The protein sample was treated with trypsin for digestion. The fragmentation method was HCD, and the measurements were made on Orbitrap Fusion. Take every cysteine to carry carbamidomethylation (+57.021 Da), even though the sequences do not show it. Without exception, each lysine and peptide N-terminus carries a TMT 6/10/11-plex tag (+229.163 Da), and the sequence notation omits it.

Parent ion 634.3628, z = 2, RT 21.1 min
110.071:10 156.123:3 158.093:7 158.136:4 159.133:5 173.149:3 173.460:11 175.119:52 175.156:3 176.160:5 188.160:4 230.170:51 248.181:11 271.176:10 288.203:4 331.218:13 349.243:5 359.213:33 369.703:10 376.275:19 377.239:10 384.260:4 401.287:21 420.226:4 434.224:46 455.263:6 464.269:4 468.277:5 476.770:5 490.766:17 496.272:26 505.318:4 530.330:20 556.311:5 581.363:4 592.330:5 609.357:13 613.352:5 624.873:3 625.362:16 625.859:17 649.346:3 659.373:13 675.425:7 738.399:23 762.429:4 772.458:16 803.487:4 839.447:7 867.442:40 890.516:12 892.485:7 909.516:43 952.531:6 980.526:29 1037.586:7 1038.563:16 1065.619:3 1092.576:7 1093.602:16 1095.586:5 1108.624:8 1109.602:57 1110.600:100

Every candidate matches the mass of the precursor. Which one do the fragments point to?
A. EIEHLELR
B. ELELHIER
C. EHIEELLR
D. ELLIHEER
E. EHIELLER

C, sequence EHIEELLR.

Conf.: 0.99
What each peak is: 110.071 -> imm(H), 158.093 -> y1-NH3, 175.119 -> y1, 230.170 -> whole tag, 271.176 -> y2-NH3, 288.203 -> y2, 331.218 -> a1, 359.213 -> b1, 369.703 -> b4++, 384.260 -> y3-NH3, 401.287 -> y3, 434.224 -> b5++, 455.263 -> y7++, 468.277 -> a2, 490.766 -> b6++, 496.272 -> b2, 530.330 -> y4, 581.363 -> a3, 609.357 -> b3, 625.362 -> precursor-H2O++, 625.859 -> precursor-H2O++ isotope, 659.373 -> y5, 738.399 -> b4, 772.458 -> y6, 839.447 -> a5, 867.442 -> b5, 892.485 -> y7-NH3, 909.516 -> y7, 952.531 -> a6, 980.526 -> b6, 1065.619 -> a7, 1093.602 -> b7